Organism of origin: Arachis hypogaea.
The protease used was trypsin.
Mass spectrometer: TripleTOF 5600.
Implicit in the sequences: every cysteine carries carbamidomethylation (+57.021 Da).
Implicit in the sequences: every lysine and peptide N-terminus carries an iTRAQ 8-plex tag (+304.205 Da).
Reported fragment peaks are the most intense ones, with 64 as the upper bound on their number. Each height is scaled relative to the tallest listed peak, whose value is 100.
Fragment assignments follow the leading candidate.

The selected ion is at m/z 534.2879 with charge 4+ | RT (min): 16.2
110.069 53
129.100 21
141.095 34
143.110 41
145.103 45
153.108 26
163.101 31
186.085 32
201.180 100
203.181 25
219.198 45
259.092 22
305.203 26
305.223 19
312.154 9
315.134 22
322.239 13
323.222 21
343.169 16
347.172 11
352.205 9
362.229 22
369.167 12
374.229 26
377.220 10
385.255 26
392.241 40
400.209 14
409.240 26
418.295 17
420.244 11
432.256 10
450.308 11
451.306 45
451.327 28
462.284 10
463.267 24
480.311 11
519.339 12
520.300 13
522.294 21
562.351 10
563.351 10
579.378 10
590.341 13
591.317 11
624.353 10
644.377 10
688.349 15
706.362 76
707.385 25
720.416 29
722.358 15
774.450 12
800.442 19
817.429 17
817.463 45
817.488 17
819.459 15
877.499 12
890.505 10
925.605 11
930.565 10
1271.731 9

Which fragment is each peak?
mz,ion
385.26,y3+
522.29,y4+
720.42,y6+
817.46,y7+
409.24,y7++
930.57,y8+
392.24,b1+
463.27,b2+
591.32,b3+
706.36,b4+
819.46,b5+
890.51,b6+
352.21,y6-NH3++
800.44,y7-NH3+
688.35,b4-H2O+
563.35,a3+
315.13,int(AQD)
110.07,Imm-H

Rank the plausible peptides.
  SAQDIANAELPPTHPIR (prob. 99%)

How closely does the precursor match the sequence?
The calculated m/z comes out at 534.2944, for an error of -12.2 ppm.

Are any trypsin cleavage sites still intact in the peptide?
No, none.